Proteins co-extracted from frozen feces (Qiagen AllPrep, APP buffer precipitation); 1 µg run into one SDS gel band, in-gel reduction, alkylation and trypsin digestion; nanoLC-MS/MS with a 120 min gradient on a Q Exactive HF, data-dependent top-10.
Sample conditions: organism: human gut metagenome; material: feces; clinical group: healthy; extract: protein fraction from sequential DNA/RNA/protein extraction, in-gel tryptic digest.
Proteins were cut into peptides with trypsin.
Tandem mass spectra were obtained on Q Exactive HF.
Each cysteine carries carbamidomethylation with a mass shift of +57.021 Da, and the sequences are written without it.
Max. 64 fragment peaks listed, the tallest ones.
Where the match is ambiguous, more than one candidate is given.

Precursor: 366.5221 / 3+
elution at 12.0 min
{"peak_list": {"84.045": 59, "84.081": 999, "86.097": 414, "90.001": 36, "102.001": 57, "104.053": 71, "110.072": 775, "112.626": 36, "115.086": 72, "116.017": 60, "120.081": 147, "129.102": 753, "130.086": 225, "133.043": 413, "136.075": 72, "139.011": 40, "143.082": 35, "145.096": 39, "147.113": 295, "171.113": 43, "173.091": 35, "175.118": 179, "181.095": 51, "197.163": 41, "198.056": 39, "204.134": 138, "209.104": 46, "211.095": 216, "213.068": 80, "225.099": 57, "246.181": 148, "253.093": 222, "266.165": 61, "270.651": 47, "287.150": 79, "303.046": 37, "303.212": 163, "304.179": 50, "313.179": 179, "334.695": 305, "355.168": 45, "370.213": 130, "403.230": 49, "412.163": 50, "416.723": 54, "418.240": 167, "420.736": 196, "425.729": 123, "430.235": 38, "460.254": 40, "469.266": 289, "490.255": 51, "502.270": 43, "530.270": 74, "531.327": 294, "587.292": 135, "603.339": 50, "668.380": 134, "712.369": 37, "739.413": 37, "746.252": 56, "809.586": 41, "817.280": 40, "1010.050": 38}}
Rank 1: CPTAHIDRK
Chance of being right: 99%
Formula: C45H76N16O14S
Error: -0.3 ppm
Intensity explained: 67%
Order taken from the database: none
Fragment annotation: 84.08 is immonium K-NH3, 110.07 is immonium H, 129.10 is y1-H2O, 86.10 is immonium L/I, 133.04 is a1, 334.70 is y5(2+), 147.11 is y1, 531.33 is y4, 469.27 is y8(2+), 130.09 is y1-NH3, 420.74 is y7(2+), 313.18 is y8(3+), 418.24 is y3, 303.21 is y2, 668.38 is y5, 370.21 is y6(2+), 266.17 is y4(2+), 412.16 is b4-H2O, 209.10 is internal-AH, 460.25 is y8-H2O(2+), 145.10 is internal-TA-CO, 739.41 is y6, 173.09 is internal-TA